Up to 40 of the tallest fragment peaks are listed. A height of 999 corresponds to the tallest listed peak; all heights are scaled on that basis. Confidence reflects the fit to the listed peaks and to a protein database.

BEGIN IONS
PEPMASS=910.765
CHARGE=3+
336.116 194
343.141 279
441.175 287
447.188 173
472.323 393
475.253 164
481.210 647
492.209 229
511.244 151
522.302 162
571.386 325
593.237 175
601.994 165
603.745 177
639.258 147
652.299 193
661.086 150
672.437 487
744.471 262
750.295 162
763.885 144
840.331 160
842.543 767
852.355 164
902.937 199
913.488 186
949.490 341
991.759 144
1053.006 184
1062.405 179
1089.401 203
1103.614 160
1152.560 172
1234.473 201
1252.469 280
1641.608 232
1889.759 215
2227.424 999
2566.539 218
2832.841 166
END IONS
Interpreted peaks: y4 (472.32); y5 +V (571.39); y6 +T (672.44); y8 +VA (842.54); y10 +C[+57.0215]T (1103.61); b3 +YNY (441.18); b10 (1089.40); b11 +Y (1252.47); b11-H2O (1234.47)
Interpretation: YNYQSDSSGSYVFEC[+57.0215]TVATVLALR 90%
PTMs: carbamidomethylation on C15
Explained intensity: 30%
Bond coverage: 8 of 23
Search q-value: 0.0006
Protein match: Alanine--tRNA ligase, cytoplasmic (Aars1, Q8BGQ7)
Protein's organism: Mus musculus
Neutral mass: 2729.273 Da

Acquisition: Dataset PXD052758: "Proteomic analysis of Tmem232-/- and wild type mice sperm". Species: Mus musculus. The sample: material: sperm from caudal epididymis; time: 8 weeks old; multiplexed genotypes: Tmem232 knockout and wild type. The enzyme used for digestion was trypsin. Spectra from timsTOF Pro. Peaks come from MaxQuant's processed lists, in which most multiply charged fragments are given as 1+.